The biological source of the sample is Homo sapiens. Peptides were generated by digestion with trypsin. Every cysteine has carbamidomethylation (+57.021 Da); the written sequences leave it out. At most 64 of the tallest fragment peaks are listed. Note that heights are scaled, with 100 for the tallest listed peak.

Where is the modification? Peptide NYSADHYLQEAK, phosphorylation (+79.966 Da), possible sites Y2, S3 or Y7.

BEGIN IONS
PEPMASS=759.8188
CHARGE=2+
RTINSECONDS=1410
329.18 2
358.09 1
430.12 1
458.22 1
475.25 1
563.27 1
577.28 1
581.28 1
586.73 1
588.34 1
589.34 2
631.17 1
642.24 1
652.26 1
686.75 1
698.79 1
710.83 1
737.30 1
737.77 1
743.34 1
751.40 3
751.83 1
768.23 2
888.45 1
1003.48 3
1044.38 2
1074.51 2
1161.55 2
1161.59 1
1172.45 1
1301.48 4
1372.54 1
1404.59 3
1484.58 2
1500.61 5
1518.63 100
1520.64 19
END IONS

There is a fit between y10^2 at 581.28 and y10 at 1161.55 and Y2, and none between y10^2 at 581.28 and y10 at 1161.55 and S3. y6 at 751.40, y8 at 1003.48 and y9 at 1074.51 will fit Y2 but will not fit Y7. The modification resides on Y2; written in full, NY[+79.9663]SADHYLQEAK.

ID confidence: near certain, 99%
Explained peaks: {"y4": 475.25, "y5": 588.34, "y6": 751.40, "y7": 888.45, "y8": 1003.48, "y9": 1074.51, "y10": 1161.55, "y10^2": 581.28, "y11": 1404.59, "b5": 631.17, "b6": 768.23, "b8": 1044.38, "b9": 1172.45, "b9^2": 586.73, "b10": 1301.48, "b11": 1372.54, "b11^2": 686.75, "y3-18": 329.18, "y4-17": 458.22, "b10-18^2": 642.24, "precursor-98^2": 710.83, "precursor": 1518.63}